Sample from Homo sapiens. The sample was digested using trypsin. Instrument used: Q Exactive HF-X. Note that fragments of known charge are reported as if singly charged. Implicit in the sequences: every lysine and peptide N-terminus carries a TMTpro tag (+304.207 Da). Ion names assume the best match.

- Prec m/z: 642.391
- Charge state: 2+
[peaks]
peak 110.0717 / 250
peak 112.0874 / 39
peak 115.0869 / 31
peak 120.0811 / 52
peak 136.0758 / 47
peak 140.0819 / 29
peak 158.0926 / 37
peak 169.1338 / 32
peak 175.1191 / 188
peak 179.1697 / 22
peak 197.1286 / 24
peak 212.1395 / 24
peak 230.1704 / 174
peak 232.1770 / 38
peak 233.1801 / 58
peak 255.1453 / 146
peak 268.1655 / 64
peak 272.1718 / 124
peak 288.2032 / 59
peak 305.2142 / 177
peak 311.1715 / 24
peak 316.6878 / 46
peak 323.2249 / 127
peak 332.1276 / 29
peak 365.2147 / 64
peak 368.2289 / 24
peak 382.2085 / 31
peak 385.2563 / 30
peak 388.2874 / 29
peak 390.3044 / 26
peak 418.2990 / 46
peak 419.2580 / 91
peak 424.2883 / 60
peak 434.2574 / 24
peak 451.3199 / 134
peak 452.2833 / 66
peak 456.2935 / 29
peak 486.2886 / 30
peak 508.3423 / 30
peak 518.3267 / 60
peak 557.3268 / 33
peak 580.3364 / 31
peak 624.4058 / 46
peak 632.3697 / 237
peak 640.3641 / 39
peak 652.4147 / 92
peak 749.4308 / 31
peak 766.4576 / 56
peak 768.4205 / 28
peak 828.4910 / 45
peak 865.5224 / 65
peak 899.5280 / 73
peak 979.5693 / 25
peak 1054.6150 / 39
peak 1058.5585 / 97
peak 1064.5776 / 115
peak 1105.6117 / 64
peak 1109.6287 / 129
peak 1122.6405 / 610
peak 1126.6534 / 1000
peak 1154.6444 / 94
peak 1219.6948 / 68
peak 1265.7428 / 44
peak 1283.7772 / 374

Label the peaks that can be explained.
  175.1191 y1
  272.1718 y2
  385.2563 y3
  456.2935 y4
  652.4147 y6
  766.4576 y7
  865.5224 y8
  419.2580 b1
  518.3267 b2
  632.3697 b3
  828.4910 b5
  899.5280 b6
  158.0926 y1-NH3
  255.1453 y2-NH3
  368.2289 y3-NH3
  749.4308 y7-NH3
  1283.7772 parent
  268.1655 int. PVA
  311.1715 int. VNP
  382.2085 int. NPVA
  112.0874 immonium R-NH3
  305.2142 cleaved tag

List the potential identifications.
{"NVNPVALPR": 0.99}

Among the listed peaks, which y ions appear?
y1, y2, y3, y4, y6, y7 and y8.

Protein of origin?
Cathepsin G (CTSG, P08311), residues 123 to 131.

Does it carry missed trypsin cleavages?
None present.